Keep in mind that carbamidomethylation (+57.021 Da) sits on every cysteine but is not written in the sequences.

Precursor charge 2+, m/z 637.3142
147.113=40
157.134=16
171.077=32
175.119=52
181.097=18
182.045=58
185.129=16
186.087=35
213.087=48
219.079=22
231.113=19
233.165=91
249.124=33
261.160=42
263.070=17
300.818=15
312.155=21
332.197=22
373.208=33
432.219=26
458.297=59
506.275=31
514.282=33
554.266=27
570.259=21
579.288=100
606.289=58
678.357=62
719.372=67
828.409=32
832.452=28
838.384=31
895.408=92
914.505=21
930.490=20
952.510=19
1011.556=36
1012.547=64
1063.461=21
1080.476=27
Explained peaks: 147.113 is y1 | 458.297 is y4 | 914.505 is y8 | 1011.556 is y9 | 506.275 is y9(2+) | 263.070 is b2 | 570.259 is b5
Proposed peptides:
  DM[+15.9949]PPLMDPTLK (98%)
Formula: C55H92N12O18S2 | Mass error: +3.5 ppm | Matched intensity: 15% | Bonds covered: 5 of 10 | Protein's organism: Rattus norvegicus | Observed mass: 1272.614 Da | Order taken from the database: D1-M2, P4-L5, M6-D7, P8-L10

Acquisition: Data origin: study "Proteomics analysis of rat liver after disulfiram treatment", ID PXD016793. This one is from Rattus norvegicus. The sample: strain: Sprague-Dawley; material: liver; treatment: disulfiram; dose: 100 mg/kg body weight; medium: standard diet; time: 12 weeks. Enzyme used for proteolysis: trypsin. Spectra from Q Exactive, fragmentation method HCD.